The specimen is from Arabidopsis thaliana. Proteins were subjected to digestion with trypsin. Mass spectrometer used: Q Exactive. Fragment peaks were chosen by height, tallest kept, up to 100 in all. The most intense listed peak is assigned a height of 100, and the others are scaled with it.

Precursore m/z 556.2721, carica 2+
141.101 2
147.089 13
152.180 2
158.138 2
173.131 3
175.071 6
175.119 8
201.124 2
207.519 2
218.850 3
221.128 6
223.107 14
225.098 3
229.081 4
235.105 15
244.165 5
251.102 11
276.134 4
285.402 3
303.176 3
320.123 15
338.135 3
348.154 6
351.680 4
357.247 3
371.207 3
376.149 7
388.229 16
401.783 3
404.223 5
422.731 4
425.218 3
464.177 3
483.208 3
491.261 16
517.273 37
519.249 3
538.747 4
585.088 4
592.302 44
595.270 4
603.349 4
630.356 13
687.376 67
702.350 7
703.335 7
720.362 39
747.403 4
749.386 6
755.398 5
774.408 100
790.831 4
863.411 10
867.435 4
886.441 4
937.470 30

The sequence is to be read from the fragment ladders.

Precursor m/z = 556.2721, charge = 2+, neutral mass = 1110.530 Da.

In the y series, reading runs from the C-terminus and begins at water plus a proton (19.018):
y1 175.119: +156.101 = R
y? 388.229: +213.110 = maybe G + R, or N + V; order not shown
y? 517.273: +129.044 = E
y? 630.356: +113.083 = L/I
y? 687.376: +57.020 = G
y? 774.408: +87.032 = S
y? 937.470: +163.062 = Y
End of the y ladder to MH+: 174.07 = a mass that would fit S + S

b series read N-terminus first; origin at a proton (1.007):
b2 175.071: +174.064 = maybe A + C, or S + S; order not shown
b3 338.135: +163.064 = Y
b? 595.270: +257.135 = maybe A + W, or E + K, or R + T; order not shown

Combined: [174.064 Da]YSGLE[213.110 Da]R. These steps give only the mass of each gap. L is written for L/I.

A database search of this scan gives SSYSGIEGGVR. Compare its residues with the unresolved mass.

SS accounts for the 174.064 gap (calc. 174.064).
GGV accounts for the 213.110 gap (calc. 213.111).
Its calculated mass is 1110.531 Da, and the precursor gives 1110.530.

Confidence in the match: confident, 99%
Peak assignments: 774.408 = y8; 687.376 = y7; 517.273 = y5; 937.470 = y9; 388.229 = y4; 320.123 = b3-H2O; 223.107 = internal SY-CO; 630.356 = y6; 251.102 = internal SY; 175.119 = y1; 175.071 = b2; 595.270 = b6; 464.177 = b5-H2O; 338.135 = b3; 371.207 = y4-NH3